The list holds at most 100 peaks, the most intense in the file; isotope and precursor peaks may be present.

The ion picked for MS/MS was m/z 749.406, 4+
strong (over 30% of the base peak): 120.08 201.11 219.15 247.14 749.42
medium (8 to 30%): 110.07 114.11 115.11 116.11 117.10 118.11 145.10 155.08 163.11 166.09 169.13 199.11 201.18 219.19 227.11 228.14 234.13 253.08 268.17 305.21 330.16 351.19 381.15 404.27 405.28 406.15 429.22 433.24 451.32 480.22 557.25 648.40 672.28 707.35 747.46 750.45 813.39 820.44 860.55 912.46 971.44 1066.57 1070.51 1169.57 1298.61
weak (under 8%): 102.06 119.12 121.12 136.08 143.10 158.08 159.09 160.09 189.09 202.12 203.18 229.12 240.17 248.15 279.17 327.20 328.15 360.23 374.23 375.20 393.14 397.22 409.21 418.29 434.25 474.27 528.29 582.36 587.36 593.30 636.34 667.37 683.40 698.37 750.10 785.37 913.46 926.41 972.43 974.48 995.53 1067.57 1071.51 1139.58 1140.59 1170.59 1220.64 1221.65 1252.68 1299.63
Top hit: (+304.21)-LTEVLIGEDPPVNSDISDLTMK(+304.21) (confidence 0.90)
Explained intensity: 14%
Cleavages seen: 6 of 21
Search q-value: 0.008
Order not fixed by the main ion series: T2-V4, I6-L19
Fragment ions:
- imm. E, 102.06
- reporter, 114.11
- reporter, 115.11
- reporter, 116.11
- reporter, 117.10
- reporter, 118.11
- reporter, 119.12
- reporter, 121.12
- b1, 418.29
- y1, 451.32
- y2, 582.36
- y3, 683.40
- b4, 747.46
- b5, 860.55
- y15-NH3++, 974.48

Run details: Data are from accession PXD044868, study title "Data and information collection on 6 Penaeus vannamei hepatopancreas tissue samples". The biological material was derived from Penaeus vannamei. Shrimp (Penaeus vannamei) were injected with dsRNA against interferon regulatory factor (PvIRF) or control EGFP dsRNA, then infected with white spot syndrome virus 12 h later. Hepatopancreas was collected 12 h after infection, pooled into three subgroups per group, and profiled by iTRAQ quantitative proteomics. Recorded for this sample: material: hepatopancreas; treatment: white spot syndrome virus infection; time: 12 h post infection. enzyme=trypsin. Acquisition was done on Q Exactive HF.